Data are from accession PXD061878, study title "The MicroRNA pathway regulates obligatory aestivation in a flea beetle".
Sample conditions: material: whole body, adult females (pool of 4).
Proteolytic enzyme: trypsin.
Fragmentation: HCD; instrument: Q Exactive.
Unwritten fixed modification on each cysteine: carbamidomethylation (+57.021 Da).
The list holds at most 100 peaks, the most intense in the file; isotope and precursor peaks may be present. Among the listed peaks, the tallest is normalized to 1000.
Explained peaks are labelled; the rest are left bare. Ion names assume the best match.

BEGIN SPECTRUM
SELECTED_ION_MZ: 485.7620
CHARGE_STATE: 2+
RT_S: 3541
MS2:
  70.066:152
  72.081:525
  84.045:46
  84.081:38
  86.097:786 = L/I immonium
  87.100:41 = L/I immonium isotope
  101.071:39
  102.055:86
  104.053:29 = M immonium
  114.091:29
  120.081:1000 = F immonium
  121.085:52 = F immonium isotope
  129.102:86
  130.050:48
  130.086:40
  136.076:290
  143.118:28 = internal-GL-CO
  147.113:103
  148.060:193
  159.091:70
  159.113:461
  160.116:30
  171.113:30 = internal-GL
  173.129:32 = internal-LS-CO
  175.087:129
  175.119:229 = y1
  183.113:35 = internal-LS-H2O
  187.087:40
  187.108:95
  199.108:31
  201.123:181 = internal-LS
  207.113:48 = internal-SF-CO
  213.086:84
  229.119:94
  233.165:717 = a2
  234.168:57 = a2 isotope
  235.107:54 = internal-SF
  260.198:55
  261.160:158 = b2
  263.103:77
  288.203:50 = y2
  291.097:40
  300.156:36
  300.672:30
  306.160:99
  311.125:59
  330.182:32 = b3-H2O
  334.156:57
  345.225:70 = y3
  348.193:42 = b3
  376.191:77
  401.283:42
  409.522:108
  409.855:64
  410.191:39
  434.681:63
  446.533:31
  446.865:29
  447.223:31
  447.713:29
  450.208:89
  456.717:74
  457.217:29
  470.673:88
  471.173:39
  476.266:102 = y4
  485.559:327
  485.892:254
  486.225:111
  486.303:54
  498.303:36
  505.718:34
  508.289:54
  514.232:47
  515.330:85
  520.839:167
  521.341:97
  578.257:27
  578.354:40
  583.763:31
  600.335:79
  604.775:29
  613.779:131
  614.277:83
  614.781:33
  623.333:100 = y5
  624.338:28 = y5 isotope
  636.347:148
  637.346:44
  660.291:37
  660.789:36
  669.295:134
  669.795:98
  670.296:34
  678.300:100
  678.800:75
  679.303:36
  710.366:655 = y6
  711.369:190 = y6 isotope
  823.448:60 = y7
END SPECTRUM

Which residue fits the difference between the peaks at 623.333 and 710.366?
With a residue mass of 87.032, serine (S) matches the gap of 87.033.

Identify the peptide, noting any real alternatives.
FLSFMGLR, 0.99

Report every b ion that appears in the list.
b2 and b3.

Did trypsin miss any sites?
Zero missed sites.